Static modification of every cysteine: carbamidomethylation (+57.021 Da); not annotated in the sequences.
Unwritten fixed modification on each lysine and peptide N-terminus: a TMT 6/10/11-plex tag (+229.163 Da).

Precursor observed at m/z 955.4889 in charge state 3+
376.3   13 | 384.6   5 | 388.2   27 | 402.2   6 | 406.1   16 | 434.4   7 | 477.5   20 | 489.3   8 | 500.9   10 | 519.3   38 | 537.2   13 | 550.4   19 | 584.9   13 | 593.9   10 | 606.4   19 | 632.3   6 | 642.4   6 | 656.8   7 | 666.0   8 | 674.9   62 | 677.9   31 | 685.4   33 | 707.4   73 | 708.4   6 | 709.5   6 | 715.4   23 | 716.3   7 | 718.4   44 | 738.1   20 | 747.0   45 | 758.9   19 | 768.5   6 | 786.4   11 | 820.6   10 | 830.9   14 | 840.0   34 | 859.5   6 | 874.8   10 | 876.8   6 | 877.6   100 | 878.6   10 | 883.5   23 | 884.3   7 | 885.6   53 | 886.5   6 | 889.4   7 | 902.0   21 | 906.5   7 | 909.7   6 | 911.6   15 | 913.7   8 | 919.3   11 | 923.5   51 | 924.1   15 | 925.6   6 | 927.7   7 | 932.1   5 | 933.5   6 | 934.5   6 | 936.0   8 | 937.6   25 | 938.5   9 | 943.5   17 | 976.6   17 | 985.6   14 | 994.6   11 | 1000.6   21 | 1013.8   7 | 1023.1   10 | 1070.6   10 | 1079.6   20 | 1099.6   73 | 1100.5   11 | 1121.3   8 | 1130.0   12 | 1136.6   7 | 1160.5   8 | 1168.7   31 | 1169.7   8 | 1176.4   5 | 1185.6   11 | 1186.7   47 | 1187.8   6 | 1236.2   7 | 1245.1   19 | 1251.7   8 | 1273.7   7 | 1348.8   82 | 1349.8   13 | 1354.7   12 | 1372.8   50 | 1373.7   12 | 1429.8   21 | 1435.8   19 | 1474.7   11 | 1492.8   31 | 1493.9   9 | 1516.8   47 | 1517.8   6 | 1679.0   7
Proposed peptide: GDSPVTVDVSWGSPDCVGLTETK
Certainty: almost certain, 99%
PTMs: only the fixed ones; Calculated mass: 2863.4315 Da; Precursor error: +4.7 ppm; Intensity explained: 74%; Cleavages seen: 20 of 22
Assignments: y(1)+ at 376.3; b(2)+ at 402.2; y(2)+ at 477.5; b(3)+ at 489.3; b(10)++ at 593.9; y(3)+ at 606.4; y(10)++ at 674.9; b(11)-H2O++ at 677.9; b(5)+ at 685.4; y(4)+ at 707.4; y(4)+ isotope at 708.4; y(11)-H2O++ at 709.5; b(12)++ at 715.4; y(11)++ at 718.4; y(12)-H2O++ at 738.1; y(12)++ at 747.0; b(13)++ at 758.9; b(6)-H2O+ at 768.5; b(6)+ at 786.4; y(5)+ at 820.6; y(13)-H2O++ at 830.9; y(13)++ at 840.0; y(6)+ at 877.6; y(6)+ isotope at 878.6; y(14)++ at 883.5; b(7)+ at 885.6; b(7)+ isotope at 886.5; y(15)-H2O++ at 924.1; b(16)-H2O++ at 936.0; y(7)+ at 976.6; b(17)-H2O++ at 985.6; b(17)++ at 994.6; b(8)+ at 1000.6; b(18)++ at 1023.1; b(19)-H2O++ at 1070.6; b(19)++ at 1079.6; b(9)+ at 1099.6; b(9)+ isotope at 1100.5; b(20)-H2O++ at 1121.3; b(20)++ at 1130.0; y(8)+ at 1136.6; b(10)-H2O+ at 1168.7; b(10)-H2O+ isotope at 1169.7; b(21)-H2O++ at 1185.6; b(10)+ at 1186.7; b(10)+ isotope at 1187.8; b(22)-H2O++ at 1236.2; b(22)++ at 1245.1; y(9)+ at 1251.7; y(10)+ at 1348.8; y(10)+ isotope at 1349.8; b(11)+ at 1372.8; b(11)+ isotope at 1373.7; b(12)+ at 1429.8; y(11)+ at 1435.8; y(12)+ at 1492.8; y(12)+ isotope at 1493.9; b(13)+ at 1516.8; b(13)+ isotope at 1517.8; y(13)+ at 1679.0

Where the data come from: Sample from Homo sapiens. Recorded for this sample: run type: fraction series; strain: Jurkat; material: cells; health: T-cell acute lymphoblastic leukemia cell line; time: 4 hours; tmt channels: vehicle (DMSO) x3, ALV1 1 µM, ALV2 1 µM; fraction: 11. Peptides were generated by digestion with trypsin. Peptides were fragmented with CID and the spectra were recorded on Orbitrap Fusion Lumos. Expect fragment mass errors of up to 0.5 m/z.